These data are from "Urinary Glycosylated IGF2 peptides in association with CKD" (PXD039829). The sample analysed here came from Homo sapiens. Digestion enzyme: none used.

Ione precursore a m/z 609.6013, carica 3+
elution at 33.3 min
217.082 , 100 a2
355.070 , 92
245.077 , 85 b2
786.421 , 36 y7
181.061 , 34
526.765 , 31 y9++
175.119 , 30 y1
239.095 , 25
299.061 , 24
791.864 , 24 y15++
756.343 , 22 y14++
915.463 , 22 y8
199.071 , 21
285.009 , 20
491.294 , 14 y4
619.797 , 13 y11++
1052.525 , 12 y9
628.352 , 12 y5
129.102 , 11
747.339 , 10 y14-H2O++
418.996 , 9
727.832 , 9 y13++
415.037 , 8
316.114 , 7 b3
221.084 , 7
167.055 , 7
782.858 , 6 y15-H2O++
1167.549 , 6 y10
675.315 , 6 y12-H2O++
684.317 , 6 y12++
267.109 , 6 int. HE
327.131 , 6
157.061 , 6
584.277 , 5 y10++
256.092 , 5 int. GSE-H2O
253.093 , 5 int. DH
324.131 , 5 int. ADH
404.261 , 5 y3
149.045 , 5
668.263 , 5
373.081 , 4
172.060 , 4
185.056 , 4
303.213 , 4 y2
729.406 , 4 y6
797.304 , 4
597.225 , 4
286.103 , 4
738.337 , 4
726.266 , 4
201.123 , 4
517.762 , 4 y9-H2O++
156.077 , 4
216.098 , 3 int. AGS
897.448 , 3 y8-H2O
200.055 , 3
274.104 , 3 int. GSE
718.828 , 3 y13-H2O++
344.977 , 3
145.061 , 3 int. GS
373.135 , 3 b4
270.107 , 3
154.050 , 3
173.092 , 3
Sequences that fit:
  DEAGSEADHEGTHSTKR: 0.99
Calculated monoisotopic mass: 1825.7827 Da | Explained intensity: 61% | Bond coverage: 15 of 16 | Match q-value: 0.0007 | Observed mass: 1825.782 Da | Order taken from the database: D1-E2